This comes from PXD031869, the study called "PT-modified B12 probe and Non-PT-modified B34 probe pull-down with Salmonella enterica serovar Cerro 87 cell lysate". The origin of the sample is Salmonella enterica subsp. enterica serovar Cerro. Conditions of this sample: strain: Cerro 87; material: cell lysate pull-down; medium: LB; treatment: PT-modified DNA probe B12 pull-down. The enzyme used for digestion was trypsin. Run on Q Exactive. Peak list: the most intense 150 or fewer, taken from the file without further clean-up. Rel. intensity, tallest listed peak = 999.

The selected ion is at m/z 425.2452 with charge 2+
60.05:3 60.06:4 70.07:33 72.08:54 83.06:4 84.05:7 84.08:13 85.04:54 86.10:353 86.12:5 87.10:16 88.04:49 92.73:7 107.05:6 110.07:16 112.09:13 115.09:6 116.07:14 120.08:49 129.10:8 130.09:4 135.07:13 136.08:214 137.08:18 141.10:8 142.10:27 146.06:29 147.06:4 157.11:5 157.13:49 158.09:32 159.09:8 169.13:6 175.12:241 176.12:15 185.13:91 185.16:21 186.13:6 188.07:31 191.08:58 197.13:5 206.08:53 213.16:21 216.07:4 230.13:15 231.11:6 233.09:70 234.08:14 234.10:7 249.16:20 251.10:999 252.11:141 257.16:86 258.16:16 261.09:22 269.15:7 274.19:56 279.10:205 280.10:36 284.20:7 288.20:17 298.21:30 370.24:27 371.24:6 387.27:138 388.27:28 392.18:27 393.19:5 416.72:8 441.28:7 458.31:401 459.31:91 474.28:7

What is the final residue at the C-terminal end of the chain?
It is arginine (R).

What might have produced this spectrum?
DYLALVR
How sure: 0.98

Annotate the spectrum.
* 175.12 = y(1)
* 274.19 = y(2)
* 387.27 = y(3)
* 458.31 = y(4)
* 279.10 = b(2)
* 392.18 = b(3)
* 157.11 = y(1)-H2O
* 158.09 = y(1)-NH3
* 257.16 = y(2)-NH3
* 370.24 = y(3)-NH3
* 441.28 = y(4)-NH3
* 261.09 = b(2)-H2O
* 88.04 = a(1)
* 251.10 = a(2)
* 157.13 = int LA-CO
* 185.13 = int LA
* 185.16 = int LV-CO
* 213.16 = int LV
* 284.20 = int ALV
* 298.21 = int LAL
* 72.08 = imm. V
* 86.10 = imm. L/I
* 112.09 = imm. R-NH3
* 136.08 = imm. Y
* 87.10 = imm. L/I isotope
* 137.08 = imm. Y isotope
* 176.12 = y(1) isotope
* 186.13 = int LA isotope
* 252.11 = a(2) isotope
* 258.16 = y(2)-NH3 isotope
* 280.10 = b(2) isotope
* 371.24 = y(3)-NH3 isotope
* 388.27 = y(3) isotope
* 393.19 = b(3) isotope
* 459.31 = y(4) isotope